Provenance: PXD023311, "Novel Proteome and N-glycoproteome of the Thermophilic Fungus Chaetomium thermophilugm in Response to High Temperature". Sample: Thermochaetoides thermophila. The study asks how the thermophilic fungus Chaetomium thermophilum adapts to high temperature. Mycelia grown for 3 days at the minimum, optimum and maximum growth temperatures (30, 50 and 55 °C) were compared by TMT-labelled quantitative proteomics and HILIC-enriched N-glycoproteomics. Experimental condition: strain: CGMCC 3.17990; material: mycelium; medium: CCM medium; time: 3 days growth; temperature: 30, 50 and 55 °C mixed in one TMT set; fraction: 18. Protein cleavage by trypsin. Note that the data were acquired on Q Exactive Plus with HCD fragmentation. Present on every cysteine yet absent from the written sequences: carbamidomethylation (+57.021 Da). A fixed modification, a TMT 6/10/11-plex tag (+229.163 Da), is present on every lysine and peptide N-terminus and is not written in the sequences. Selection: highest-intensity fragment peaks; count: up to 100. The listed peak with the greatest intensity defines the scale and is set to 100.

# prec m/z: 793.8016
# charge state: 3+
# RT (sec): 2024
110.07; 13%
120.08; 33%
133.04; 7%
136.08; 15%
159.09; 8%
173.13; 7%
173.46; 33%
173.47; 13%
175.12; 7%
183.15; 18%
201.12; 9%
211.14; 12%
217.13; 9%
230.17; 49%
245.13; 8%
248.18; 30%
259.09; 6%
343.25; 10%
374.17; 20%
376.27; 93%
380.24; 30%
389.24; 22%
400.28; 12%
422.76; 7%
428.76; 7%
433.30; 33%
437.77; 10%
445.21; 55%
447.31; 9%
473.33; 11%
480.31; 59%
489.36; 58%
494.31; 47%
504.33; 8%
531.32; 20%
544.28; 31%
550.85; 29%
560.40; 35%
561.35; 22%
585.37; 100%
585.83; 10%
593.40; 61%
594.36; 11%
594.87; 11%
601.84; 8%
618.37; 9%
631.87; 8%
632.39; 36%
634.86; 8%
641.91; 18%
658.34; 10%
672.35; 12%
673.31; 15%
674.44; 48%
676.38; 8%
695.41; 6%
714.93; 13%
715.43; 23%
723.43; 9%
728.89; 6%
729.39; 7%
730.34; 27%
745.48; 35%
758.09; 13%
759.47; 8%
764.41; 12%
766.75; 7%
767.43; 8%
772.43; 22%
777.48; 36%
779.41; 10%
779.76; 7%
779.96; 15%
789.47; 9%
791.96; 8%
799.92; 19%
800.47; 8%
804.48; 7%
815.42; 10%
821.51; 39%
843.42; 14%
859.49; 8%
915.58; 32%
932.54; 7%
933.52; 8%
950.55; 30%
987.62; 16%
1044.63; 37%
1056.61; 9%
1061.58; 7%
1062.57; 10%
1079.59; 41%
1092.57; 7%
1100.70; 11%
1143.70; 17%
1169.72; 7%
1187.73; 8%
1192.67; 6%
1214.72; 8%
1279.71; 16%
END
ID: LHLPSPILSIEEFNALK [firm, 99%]
Modified residues: only the fixed ones
Chemical formula: C106[13C]8H185N23[15N]2O29
Mass error: -6.3 ppm
Bonds covered: 15 of 16
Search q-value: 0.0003
Neutral mass: 2378.383 Da
Fragment matches:
110.07,Imm-H
120.08,Imm-F
173.13,internal LS-CO
183.15,internal LP-CO
201.12,internal LS
211.14,internal LP
230.17,tag ion
259.09,internal EE
343.25,b1
376.27,y1
380.24,b5-H2O^2
389.24,b5^2
428.76,b6-H2O^2
437.77,b6^2
480.31,b2
489.36,y2
494.31,b7^2
550.85,b8^2
560.40,y3
585.37,b9-H2O^2
593.40,b3
641.91,b10-H2O^2
674.44,y4
715.43,b11^2
759.47,b5-H2O
777.48,b5
779.96,b12^2
804.48,y5-NH3
821.51,y5
932.54,y6-H2O
933.52,y6-NH3
950.55,y6
987.62,b7
1061.58,y7-H2O
1062.57,y7-NH3
1079.59,y7
1100.70,b8
1169.72,b9-H2O
1187.73,b9
1192.67,y8
1279.71,y9